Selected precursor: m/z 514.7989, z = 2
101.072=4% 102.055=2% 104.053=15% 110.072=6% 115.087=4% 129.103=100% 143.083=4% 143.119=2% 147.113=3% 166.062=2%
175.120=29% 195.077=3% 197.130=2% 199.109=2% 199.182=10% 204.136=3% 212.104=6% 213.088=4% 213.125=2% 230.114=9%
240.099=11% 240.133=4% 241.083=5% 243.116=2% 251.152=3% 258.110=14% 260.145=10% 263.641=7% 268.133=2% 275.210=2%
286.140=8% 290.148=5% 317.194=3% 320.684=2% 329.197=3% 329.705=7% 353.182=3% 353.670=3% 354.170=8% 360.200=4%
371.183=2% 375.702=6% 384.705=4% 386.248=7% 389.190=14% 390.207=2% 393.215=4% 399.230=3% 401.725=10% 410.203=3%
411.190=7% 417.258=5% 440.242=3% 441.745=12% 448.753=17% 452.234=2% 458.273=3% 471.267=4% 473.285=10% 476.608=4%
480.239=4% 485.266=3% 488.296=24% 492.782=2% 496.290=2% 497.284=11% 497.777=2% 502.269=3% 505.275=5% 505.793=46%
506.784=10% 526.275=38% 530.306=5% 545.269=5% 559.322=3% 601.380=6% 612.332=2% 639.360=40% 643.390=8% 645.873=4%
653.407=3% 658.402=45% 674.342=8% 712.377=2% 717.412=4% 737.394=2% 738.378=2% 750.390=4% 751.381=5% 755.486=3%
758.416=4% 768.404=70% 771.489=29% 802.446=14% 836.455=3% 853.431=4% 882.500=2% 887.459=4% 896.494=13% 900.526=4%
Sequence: QEIGIANRK
Conf.: very strong
Modified residues: none | Formula: C43H77N15O14 | Precursor error: +5.6 ppm | Bond coverage: 7 of 8 | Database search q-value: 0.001 | Protein match: Small acid-soluble spore protein, alpha/beta-type, conserved site (DEACI_0850, A0A8S0X0S5) | Protein's organism: Acididesulfobacillus acetoxydans | Observed mass: 1027.583 Da | Peptide ends: one end was not made by the enzyme | Stretches of unproven order: N7-R8
Peak annotations:
y1 147.113
y3 417.258
y4 488.296
y5 601.380
y6 658.402
y6^2 329.705
y7 771.489
y7^2 386.248
y8 900.526
b2 258.110
b6 612.332
b8^2 441.745
y1-H2O 129.103
y4-NH3 471.267
b2-H2O 240.099
b2-NH3 241.083
b3-H2O 353.182
b3-NH3 354.170
b4-H2O 410.203
b4-NH3 411.190
a1 101.072
a2 230.114
p-H2O^2 505.793
imm. E 102.055

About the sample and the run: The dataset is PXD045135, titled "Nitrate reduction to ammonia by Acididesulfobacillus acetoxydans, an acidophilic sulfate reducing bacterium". The analysed material came from Acididesulfobacillus acetoxydans. Sample conditions: strain: DSM 29876; material: cells; medium: anoxic basal medium with glycerol and yeast extract; time: mid-exponential phase; treatment: nitrate as electron acceptor (20 mM nitrate). Protein digestion was performed with trypsin. For these measurements the instrument was Orbitrap Exploris 480 and fragmentation was done by HCD.